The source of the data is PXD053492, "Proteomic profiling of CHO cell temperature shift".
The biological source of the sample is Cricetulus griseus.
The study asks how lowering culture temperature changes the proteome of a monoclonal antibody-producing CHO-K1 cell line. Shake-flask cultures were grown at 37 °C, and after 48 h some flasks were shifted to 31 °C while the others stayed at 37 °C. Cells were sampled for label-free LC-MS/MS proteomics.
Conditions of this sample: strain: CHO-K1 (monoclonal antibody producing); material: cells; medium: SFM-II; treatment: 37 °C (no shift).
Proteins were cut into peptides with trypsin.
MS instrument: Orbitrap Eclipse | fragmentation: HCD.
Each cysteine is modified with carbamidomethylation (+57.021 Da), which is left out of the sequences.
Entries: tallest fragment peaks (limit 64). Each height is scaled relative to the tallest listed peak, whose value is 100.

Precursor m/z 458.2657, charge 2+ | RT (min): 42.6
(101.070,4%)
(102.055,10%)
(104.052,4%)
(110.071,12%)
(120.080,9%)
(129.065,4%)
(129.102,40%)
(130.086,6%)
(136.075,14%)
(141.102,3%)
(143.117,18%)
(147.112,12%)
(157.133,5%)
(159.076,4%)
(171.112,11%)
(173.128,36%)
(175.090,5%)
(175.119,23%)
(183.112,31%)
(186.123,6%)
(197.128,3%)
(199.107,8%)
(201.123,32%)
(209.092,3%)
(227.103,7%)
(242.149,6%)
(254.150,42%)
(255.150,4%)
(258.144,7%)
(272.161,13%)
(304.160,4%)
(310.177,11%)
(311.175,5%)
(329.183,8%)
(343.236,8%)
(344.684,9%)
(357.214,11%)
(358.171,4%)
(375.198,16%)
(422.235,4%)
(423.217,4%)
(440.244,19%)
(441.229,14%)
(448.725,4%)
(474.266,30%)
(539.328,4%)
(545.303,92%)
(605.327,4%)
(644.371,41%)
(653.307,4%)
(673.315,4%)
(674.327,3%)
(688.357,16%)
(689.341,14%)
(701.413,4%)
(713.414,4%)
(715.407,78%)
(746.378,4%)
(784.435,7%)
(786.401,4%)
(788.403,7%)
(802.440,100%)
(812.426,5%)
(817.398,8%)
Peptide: ISAVAVAER
Match confidence: almost certain
Also possible: -
Mods: none; Calculated monoisotopic mass: 914.5185 Da; Bonds covered: 8 of 8; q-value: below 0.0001
Annotation:
m/z 175.119: y1
m/z 304.160: y2
m/z 375.198: y3
m/z 474.266: y4
m/z 545.303: y5
m/z 644.371: y6
m/z 715.407: y7
m/z 802.440: y8
m/z 201.123: b2
m/z 272.161: b3
m/z 358.171: y3-17
m/z 784.435: y8-18
m/z 183.112: b2-18
m/z 254.150: b3-18
m/z 173.128: a2
m/z 143.117: internal AV-28
m/z 159.076: internal SA
m/z 171.112: internal AV
m/z 242.149: internal AVA
m/z 258.144: internal SAV
m/z 329.183: internal SAVA
m/z 102.055: immonium E